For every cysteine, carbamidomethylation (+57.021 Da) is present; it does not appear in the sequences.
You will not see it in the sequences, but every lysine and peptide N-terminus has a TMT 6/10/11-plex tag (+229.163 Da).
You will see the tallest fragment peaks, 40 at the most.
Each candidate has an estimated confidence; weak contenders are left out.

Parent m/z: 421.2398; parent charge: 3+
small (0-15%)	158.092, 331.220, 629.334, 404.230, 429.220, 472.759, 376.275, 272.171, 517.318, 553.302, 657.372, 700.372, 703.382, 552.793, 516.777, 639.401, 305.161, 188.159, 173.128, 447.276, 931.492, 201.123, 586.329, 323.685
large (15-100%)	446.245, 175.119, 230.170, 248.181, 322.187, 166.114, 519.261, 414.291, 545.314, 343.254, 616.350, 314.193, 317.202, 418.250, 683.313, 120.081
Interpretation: SEVASIDRR, firm
Modifications: only the fixed ones
Molecular formula: C49[13C]4H93N16[15N]O18
Matched intensity: 56%
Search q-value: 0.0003
Source protein: AT-rich interactive domain-containing protein 4B (ARID4B, Q4LE39)
Taxon: Homo sapiens
Neutral mass: 1260.698 Da
Peak labels: b2+ 446.25, y1+ 175.12, intact tag 230.17, y2++ 166.11, b3+ 545.31, b4+ 616.35, y2-NH3+ 314.19, b1+ 317.20, a2+ 418.25, y1-NH3+ 158.09, y2+ 331.22, y5-NH3+ 629.33, y3-NH3+ 429.22, a3+ 517.32, y6-NH3+ 700.37, b5+ 703.38, int. SI-CO 173.13, b7+ 931.49, int. SI 201.12, y5++ 323.69

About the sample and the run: Sample from Homo sapiens. Experimental condition: material: lung tissue; clinical group: never-smoker lung adenocarcinoma without EGFR or ALK alteration; extract: tryptic peptides, high-pH reversed-phase fraction, global proteome; fraction: 22. Protein digestion was performed with trypsin. Acquired on Q Exactive with HCD.